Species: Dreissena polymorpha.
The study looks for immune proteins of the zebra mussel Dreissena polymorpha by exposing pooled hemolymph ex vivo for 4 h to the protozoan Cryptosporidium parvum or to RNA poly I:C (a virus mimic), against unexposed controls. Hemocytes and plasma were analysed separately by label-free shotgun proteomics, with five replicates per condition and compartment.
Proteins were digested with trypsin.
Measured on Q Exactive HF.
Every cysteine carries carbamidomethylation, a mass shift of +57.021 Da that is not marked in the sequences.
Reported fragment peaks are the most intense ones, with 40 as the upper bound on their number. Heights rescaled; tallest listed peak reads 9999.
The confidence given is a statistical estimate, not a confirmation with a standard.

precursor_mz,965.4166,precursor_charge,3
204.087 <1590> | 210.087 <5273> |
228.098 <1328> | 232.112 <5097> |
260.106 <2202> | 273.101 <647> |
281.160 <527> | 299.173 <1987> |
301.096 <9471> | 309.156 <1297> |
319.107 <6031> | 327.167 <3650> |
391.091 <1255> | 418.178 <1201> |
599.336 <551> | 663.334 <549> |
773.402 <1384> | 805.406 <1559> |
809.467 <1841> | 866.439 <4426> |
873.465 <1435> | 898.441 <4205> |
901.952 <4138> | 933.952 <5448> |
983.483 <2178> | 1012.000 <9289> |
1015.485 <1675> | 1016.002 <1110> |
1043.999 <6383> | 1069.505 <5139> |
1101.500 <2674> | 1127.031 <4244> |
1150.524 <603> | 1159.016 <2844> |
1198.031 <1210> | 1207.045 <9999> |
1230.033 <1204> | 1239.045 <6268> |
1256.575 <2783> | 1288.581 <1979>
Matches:
  GTCVCDDGYAGEYCVASRPLPMM[Oxidation]LR (prob. 0.45)
  GTCVCDDGYAGEYCVASRPLPM[Oxidation]MLR (prob. 0.40)
Neutral mass: 2893.228 Da
What each peak is (top candidate): internal CV-CO at 232.112 | internal CV at 260.106 | b3-H2O+ at 301.096 | b3+ at 319.107 | internal CDD at 391.091 | b4+ at 418.178 | y5-CH4SO+ at 599.336 | y5+ at 663.334 | y13-CH4SO++ at 773.402 | y13++ at 805.406 | y7-CH4SO+ at 809.467 | y15-CH4SO++ at 866.439 | y7+ at 873.465 | y15++ at 898.441 | y16-CH4SO++ at 901.952 | y16++ at 933.952 | y17-CH4SO++ at 983.483 | y18-CH4SO++ at 1012.000 | y17++ at 1015.485 | y18++ at 1043.999 | y19++ at 1101.500 | y20-CH4SO++ at 1127.031 | y20-NH3++ at 1150.524 | y20++ at 1159.016 | y21-CH4SO++ at 1207.045 | y21-H2O++ at 1230.033 | y21++ at 1239.045 | y22-CH4SO++ at 1256.575 | y22++ at 1288.581